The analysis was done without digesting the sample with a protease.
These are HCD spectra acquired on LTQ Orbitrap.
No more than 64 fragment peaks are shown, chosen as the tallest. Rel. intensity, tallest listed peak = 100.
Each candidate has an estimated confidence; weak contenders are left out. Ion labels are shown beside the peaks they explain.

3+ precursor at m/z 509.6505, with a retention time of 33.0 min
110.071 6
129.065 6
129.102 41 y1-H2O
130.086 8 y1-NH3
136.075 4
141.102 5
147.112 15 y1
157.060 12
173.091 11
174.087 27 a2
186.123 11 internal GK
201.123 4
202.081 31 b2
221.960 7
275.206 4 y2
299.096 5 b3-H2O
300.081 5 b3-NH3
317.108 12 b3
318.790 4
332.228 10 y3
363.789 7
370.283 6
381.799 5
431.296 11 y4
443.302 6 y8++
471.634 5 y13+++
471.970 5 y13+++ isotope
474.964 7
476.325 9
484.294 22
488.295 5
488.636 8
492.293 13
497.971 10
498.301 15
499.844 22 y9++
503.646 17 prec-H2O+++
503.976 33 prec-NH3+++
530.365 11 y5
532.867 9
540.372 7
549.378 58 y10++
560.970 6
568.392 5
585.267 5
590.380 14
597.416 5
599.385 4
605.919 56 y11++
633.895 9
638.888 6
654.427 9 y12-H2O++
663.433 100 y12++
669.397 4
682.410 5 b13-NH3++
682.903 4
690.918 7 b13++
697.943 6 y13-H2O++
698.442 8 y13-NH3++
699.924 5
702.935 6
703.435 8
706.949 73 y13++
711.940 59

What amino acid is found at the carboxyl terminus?
Lysine (K).

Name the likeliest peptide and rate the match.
{"NSDIVIRAKVVGKK": "99%"}